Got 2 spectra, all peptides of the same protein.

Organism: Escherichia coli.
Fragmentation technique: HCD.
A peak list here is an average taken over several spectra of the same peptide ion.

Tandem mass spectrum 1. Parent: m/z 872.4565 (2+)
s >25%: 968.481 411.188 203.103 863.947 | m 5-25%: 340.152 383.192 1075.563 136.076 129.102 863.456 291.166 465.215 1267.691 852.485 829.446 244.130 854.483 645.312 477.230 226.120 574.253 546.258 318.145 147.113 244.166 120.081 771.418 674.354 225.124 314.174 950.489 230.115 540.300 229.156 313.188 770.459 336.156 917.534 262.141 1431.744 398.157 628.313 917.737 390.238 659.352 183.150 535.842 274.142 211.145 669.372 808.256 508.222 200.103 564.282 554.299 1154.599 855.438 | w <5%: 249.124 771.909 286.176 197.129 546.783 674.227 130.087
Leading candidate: QALPSRIEQMLSQDK
Certainty: very high, 99%
Fragment ions:
ion	m/z
y1-H2O	129.10
y1-NH3	130.09
y1	147.11
b2	200.10
y2-H2O	244.13
y2	262.14
b3	313.19
y4	477.23
precursor-H2O 2+	863.46
precursor-NH3 2+	863.95
b10	1154.60
b11	1267.69
y12	1431.74

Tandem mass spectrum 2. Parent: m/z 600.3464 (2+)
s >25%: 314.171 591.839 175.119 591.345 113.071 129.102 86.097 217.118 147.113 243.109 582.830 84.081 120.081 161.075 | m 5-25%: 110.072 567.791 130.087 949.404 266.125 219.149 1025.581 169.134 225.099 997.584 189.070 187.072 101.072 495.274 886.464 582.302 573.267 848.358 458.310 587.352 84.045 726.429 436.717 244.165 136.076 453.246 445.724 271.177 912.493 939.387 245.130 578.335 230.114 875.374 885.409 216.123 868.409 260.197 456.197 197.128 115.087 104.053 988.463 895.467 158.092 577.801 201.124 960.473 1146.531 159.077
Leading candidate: QGGTLREAVLR
Certainty: very high, 99%
Fragment ions:
ion	m/z
imm E-H2O	84.05
imm L/I	86.10
a1	101.07
a2	158.09
y1	175.12
b3-H2O	225.10
b3	243.11
y2-NH3	271.18
y4	458.31
y5	587.35
precursor-H2O 2+	591.35
precursor-NH3 2+	591.84
y6-NH3	726.43
b9-NH3	895.47
b9	912.49
y9-NH3	997.58
b10	1025.58

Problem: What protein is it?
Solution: Glutamine--fructose-6-phosphate aminotransferase [isomerizing] (glmS, P17169).

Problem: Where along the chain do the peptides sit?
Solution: QGGTLREAVLR (138-148), QALPSRIEQMLSQDK (439-453).

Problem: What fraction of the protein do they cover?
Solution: The peptides cover 26 of the 609 residues, i.e. 4%.